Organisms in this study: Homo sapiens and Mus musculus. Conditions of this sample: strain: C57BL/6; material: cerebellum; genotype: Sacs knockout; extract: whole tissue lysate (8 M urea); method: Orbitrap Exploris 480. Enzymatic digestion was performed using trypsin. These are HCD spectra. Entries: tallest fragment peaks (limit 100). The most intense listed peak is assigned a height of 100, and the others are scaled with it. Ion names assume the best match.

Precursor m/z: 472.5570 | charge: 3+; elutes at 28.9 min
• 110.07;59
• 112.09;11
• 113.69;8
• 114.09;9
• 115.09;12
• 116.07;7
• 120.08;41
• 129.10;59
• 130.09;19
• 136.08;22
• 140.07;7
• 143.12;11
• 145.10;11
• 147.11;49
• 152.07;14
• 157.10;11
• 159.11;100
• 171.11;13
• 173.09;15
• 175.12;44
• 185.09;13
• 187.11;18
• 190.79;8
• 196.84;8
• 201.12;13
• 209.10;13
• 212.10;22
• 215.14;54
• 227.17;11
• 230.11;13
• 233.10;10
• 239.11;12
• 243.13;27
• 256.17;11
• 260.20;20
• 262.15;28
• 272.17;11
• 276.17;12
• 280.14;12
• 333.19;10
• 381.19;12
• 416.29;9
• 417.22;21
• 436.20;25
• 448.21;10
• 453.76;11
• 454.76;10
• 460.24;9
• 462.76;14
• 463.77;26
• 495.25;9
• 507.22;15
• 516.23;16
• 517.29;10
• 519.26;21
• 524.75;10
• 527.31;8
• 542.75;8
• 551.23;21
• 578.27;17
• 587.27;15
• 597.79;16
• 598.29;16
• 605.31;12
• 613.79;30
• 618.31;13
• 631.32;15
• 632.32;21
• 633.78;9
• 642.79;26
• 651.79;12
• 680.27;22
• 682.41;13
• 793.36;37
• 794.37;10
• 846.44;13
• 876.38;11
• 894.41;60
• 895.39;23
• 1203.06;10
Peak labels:
175.12,y1
262.15,y2
333.19,y3
436.20,y4
551.23,y5
680.27,y6
793.36,y7
894.41,y8
516.23,y9^2
587.27,y11^2
651.79,y12^2
243.13,b2
876.38,y8-18
507.22,y9-18^2
542.75,y10-18^2
578.27,y11-18^2
642.79,y12-18^2
605.31,b6-18
215.14,a2
280.14,int. AAH
381.19,int. AAHT
110.07,imm(H)
112.09,imm(R-17)
Best match: LEAAHTLEDCASR, high, 99%
Modified residues: none
Molecular formula: C57H94N18O22S
Calculated monoisotopic mass: 1414.6511 Da
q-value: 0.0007
Measured neutral mass: 1414.649 Da
Residues whose order the peaks leave open: none